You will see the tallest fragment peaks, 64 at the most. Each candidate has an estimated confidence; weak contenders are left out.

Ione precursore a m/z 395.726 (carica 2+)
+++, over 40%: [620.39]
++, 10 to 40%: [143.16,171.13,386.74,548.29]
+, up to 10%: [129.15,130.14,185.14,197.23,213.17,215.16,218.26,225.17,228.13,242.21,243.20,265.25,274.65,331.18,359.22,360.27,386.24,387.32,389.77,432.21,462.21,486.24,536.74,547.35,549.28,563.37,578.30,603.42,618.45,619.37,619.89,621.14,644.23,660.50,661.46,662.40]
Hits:
1. AVGMTLAK (confident)
Modified residues: none
Chemical formula: C34H63N9O10S
Calculated mass: 789.4419 Da
Protein's organism: Prymnesium parvum
Measured neutral mass: 789.437 Da
Order not fixed by the main ion series: A1-V2, G3-K8
Ions assigned: 620.39 y6 | 171.13 b2 | 143.16 a2 | 386.74 precursor-H2O++ | 129.15 y1-H2O

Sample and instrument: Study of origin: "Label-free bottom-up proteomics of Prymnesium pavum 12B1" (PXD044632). Taxon: Prymnesium parvum. Experimental condition: strain: 12B1; material: lyophilized cell pellet; extract: tryptic peptides (urea/SDS lysate). Digestion of the proteins employed trypsin. Fragmentation by CID; spectra measured on Orbitrap Fusion. Fragment masses are of low resolution, good to about 0.5 m/z.